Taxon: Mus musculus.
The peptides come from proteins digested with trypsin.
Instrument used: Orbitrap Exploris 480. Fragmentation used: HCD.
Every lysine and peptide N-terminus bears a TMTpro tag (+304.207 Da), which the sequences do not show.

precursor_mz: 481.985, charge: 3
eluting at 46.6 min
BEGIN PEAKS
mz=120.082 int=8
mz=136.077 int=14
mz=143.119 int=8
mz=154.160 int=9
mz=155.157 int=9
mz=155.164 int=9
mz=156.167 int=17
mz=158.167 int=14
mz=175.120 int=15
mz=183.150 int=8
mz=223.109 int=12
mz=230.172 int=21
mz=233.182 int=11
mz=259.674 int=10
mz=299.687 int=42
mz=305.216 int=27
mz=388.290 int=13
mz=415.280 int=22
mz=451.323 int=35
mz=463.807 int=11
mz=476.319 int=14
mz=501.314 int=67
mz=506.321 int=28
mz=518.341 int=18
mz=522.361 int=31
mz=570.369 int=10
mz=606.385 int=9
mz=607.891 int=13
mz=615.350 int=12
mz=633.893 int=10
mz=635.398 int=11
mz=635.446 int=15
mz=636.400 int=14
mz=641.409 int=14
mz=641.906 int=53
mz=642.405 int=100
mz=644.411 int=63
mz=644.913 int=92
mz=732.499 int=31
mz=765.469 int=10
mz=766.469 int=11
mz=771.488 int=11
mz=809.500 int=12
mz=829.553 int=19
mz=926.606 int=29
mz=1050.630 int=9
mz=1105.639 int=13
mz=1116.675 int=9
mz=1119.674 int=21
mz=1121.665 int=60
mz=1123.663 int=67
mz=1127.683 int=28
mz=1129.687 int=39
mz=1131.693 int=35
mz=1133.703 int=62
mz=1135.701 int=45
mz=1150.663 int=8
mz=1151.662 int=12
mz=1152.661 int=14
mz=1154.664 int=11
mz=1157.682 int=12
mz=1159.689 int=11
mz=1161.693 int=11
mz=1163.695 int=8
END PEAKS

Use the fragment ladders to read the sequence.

The neutral mass is 1442.933 Da for the 3+ precursor at m/z 481.985.

y series from the C-terminal end, starting value H2O + H+ (19.018):
y1 451.323: +432.305 = K(+304.21)
y2 522.361: +71.038 = A
y3 635.446: +113.085 = L/I
y4 732.499: +97.053 = P
y5 829.553: +97.054 = P
y6 926.606: +97.053 = P
From the last y ion up to MH+: 517.33 = possibly G + R, or N + V, after taking off the terminal +304.21

We read the b series from the N-terminus, starting from a proton (1.007):
b2 518.341: +517.334 = possibly G + R, or N + V, after taking off the terminal +304.21
b? 809.500: +291.159 = a gap, not read here
The gap from the last b ion to the whole peptide (MH+, less water) is 616.43, which corresponds to a gap, not read here

Combined: [gap 517.334]PPPLAK. These steps give only the mass of each gap. Leu and Ile weigh the same, so both are written L.

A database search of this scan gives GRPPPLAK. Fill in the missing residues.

- [TMTpro]-GR: calculated 517.330, observed 517.334
Peptide mass: 1442.922 Da (calculated).

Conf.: very strong
Annotated peaks: 501.314 b2-NH3 | 299.687 b3-NH3++ | 451.323 y1 | 732.499 y4 | 522.361 y2 | 926.606 y6 | 305.216 whole tag | 415.280 y5++ | 829.553 y5 | 518.341 b2 | 635.446 y3 | 809.500 b5 | 463.807 y6++ | 259.674 b2++